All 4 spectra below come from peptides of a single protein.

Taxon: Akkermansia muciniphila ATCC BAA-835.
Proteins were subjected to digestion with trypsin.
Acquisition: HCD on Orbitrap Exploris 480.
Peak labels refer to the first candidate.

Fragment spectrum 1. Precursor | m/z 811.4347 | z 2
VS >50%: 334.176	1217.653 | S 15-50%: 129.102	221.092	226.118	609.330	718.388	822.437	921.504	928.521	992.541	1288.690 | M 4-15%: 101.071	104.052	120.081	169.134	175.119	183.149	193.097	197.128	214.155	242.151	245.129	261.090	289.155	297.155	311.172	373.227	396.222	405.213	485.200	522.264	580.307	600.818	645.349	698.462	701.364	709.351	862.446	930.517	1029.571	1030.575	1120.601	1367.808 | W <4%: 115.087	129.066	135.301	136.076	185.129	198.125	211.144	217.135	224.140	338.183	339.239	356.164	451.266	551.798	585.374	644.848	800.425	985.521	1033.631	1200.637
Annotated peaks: 101.07 is imm. Q; 136.08 is imm. Y; 175.12 is y1; 185.13 is internal-IA; 193.10 is a2; 198.13 is internal-PQ-CO; 221.09 is b2; 226.12 is internal-PQ; 297.16 is internal-APQ; 334.18 is b3; 338.18 is y2; 396.22 is internal-PQAV; 405.21 is b4; 451.27 is y3; 551.80 is y9-H2O^2; 580.31 is y4; 600.82 is y10-NH3^2; 609.33 is y10^2; 644.85 is y11^2; 701.36 is b7; 709.35 is y5; 800.43 is b8; 822.44 is y6; 921.50 is y7; 992.54 is y8; 1120.60 is y9; 1217.65 is y10; 1288.69 is y11
Top candidate: GYIAPQAVIEELYR
Certainty: near certain

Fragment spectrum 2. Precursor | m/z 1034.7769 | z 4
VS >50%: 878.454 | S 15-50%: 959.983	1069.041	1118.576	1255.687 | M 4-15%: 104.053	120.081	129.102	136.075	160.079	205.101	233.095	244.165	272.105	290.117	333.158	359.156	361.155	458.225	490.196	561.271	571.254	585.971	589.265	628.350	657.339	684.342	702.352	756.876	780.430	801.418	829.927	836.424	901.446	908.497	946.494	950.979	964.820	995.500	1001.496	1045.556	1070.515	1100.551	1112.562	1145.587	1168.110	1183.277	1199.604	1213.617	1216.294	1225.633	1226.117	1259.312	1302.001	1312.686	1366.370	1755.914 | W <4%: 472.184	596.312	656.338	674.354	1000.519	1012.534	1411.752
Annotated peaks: 104.05 is imm. M; 120.08 is imm. F; 129.10 is y1-H2O; 136.08 is imm. Y; 205.10 is a2; 233.10 is b2; 244.17 is y2; 272.11 is b3-H2O; 290.12 is b3; 333.16 is a4; 359.16 is internal-TGAE; 361.16 is b4; 472.18 is b5-H2O; 490.20 is b5; 561.27 is a6; 571.25 is b6-H2O; 585.97 is y17^3; 589.27 is b6; 596.31 is y5; 628.35 is y11^2; 674.35 is a7; 684.34 is b7-H2O; 702.35 is b7; 756.88 is b14-H2O^2; 780.43 is y7; 801.42 is b8; 829.93 is y16^2; 878.45 is y17^2; 901.45 is b17^2; 908.50 is y8; 950.98 is b18^2; 959.98 is y18^2; 995.50 is y19^2; 1000.52 is b19^2; 1045.56 is y9; 1069.04 is y20^2; 1100.55 is b21-H2O^2; 1112.56 is y31^3; 1118.58 is y21^2; 1145.59 is y32^3; 1168.11 is y22^2; 1183.28 is y33^3; 1216.29 is y34^3; 1225.63 is y23^2; 1255.69 is y11; 1259.31 is y35^3; 1302.00 is y37^3; 1755.91 is y17
Top candidate: MTGAEVLVECLVREGVDVVFAYPGGASMPIHQALSHQPK
Certainty: near certain

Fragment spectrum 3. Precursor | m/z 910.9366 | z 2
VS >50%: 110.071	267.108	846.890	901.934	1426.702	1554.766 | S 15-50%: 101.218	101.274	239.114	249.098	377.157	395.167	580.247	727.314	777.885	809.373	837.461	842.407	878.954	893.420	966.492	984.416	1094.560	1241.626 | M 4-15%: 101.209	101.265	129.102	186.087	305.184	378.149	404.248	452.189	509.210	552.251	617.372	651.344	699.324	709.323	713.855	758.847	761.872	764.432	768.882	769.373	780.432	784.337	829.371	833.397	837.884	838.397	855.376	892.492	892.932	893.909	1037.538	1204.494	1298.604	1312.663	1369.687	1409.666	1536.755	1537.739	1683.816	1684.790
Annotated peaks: 110.07 is imm. H; 129.10 is y1-H2O; 186.09 is internal-QG; 239.11 is a2; 249.10 is b2-H2O; 267.11 is b2; 305.18 is y3; 377.16 is b3-H2O; 395.17 is b3; 404.25 is y4; 452.19 is b4; 509.21 is b5; 552.25 is a6; 580.25 is b6; 617.37 is y6; 699.32 is a7; 709.32 is b14^2; 713.86 is y15^2; 727.31 is b7; 758.85 is b15^2; 768.88 is y16-H2O^2; 769.37 is y16-NH3^2; 777.89 is y16^2; 780.43 is y7; 784.34 is b8; 809.37 is b16^2; 829.37 is b17-NH3^2; 833.40 is y17-H2O^2; 837.46 is y8; 837.88 is b17^2; 842.41 is y17^2; 855.38 is b9; 901.93 is precursor-H2O^2; 966.49 is y9; 984.42 is b10; 1037.54 is y10; 1094.56 is y11; 1204.49 is b12; 1241.63 is y12; 1312.66 is y13; 1369.69 is y14; 1409.67 is y15-NH3; 1426.70 is y15; 1536.76 is y16-H2O; 1537.74 is y16-NH3; 1554.77 is y16; 1683.82 is y17
Top candidate: HEQGGAFGAEGYGRVTGK
Certainty: near certain

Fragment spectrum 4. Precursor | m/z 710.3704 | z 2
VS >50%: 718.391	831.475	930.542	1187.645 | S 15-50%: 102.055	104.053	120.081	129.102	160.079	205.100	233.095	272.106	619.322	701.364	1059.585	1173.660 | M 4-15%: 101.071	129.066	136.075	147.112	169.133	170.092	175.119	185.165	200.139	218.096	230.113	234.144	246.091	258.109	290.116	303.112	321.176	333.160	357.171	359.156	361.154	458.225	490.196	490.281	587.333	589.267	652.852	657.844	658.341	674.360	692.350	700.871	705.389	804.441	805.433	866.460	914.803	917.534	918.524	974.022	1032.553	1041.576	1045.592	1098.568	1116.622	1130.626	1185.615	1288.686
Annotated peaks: 101.07 is internal-GA-CO; 102.06 is imm. E; 104.05 is imm. M; 129.07 is internal-GA; 175.12 is y1; 205.10 is a2; 230.11 is internal-TGA; 233.10 is b2; 258.11 is internal-GAE; 272.11 is b3-H2O; 290.12 is b3; 333.16 is a4; 359.16 is internal-TGAE; 361.15 is b4; 490.20 is b5; 490.28 is y4; 589.27 is b6; 619.32 is y5; 701.36 is precursor-H2O^2; 718.39 is y6; 831.48 is y7; 930.54 is y8; 1041.58 is y9-H2O; 1059.59 is y9; 1130.63 is y10; 1187.65 is y11; 1288.69 is y12
Top candidate: MTGAEVLVECLVR
Certainty: near certain

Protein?
Acetolactate synthase (Amuc_1650, B2UM25).

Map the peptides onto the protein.
MTGAEVLVECLVR (16-28), MTGAEVLVECLVREGVDVVFAYPGGASMPIHQALSHQPK (16-54), HEQGGAFGAEGYGRVTGK (62-79), GYIAPQAVIEELYR (383-396).

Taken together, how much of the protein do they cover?
71 of 617 residues (12%).